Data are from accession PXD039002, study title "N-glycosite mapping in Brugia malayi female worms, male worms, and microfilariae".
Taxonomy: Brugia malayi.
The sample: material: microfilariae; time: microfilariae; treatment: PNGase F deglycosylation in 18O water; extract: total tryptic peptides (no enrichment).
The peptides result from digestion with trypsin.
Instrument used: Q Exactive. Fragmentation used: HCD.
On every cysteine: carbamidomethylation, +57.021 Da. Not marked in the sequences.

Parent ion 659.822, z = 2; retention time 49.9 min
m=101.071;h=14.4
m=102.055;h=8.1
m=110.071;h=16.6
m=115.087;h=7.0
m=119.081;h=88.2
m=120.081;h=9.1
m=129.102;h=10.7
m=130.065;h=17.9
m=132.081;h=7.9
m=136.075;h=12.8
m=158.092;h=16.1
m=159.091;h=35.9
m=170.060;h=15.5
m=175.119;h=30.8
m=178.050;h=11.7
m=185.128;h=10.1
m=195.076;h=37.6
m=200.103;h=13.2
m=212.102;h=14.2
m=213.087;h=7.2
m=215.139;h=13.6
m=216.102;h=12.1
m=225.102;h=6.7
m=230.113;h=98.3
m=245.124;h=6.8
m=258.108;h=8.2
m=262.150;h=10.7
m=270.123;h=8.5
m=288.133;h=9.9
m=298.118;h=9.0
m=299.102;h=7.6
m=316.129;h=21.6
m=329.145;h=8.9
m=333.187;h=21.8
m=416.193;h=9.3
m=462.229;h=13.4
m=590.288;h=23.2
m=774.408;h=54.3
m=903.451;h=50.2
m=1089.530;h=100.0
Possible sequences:
- TQWELAQEASR - 99%
Molecular formula: C56H87N17O20
Calculated monoisotopic mass: 1317.6313 Da
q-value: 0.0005
Protein match: BMA-LAM-2, isoform d (bma-lam-2, A0A0J9XNX7)
Order not fixed by the main ion series: T1-Q2, L5-A6
Peaks accounted for:
| m/z | ion |
|---|---|
| 101.07 | imm. Q |
| 102.06 | imm. E |
| 158.09 | y1-NH3 |
| 159.09 | imm. W |
| 175.12 | y1 |
| 185.13 | LA internal |
| 200.10 | AQ internal |
| 212.10 | b2-H2O |
| 213.09 | b2-NH3 |
| 230.11 | b2 |
| 245.12 | y2-NH3 |
| 258.11 | QE internal |
| 262.15 | y2 |
| 288.13 | WE-CO internal |
| 298.12 | WE-H2O internal |
| 316.13 | WE internal |
| 329.15 | AQE internal |
| 333.19 | y3 |
| 416.19 | b3 |
| 462.23 | y4 |
| 590.29 | y5 |
| 774.41 | y7 |
| 903.45 | y8 |
| 1089.53 | y9 |